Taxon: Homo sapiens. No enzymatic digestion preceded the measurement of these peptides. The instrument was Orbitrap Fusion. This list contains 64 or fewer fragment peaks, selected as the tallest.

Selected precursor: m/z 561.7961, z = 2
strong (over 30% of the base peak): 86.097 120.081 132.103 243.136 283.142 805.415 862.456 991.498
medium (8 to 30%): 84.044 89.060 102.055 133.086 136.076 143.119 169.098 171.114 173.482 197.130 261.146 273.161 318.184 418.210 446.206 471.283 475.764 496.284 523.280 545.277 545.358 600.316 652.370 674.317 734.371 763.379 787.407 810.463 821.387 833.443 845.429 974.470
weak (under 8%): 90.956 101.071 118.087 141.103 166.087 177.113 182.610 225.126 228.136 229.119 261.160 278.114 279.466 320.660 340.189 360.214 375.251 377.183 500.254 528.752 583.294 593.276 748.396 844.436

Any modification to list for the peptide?
Modifications to report: none.

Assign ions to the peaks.
y7 805.415, imm. F 120.081, b9 991.498, imm. L/I 86.097, y1 132.103, y2-18 243.136, b8 862.456, int. PAN 283.142, int. PANY 446.206, b3 318.184, imm. Y 136.076, y2 261.146, a2 143.119, b8-17 845.429, imm. E-18 84.044, b7 763.379, y4 523.280, int. PA 169.098, b9-17 974.470, imm. E 102.055, int. PANYV 545.277, b6 600.316, b2 171.114, int. PANYVE 674.317, y7-18 787.407, int. VE 229.119, int. LF 261.160, b8-18 844.436, y3 360.214, b6-17 583.294, int. NYV 377.183, int. NY 278.114, int. PA-28 141.103

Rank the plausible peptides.
#1 GLFPANYVEL, confident, 99%

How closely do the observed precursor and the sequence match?
Calculated m/z 561.7951 implies an error of +1.7 ppm.

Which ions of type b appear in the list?
b2, b3, b6, b7, b8 and b9.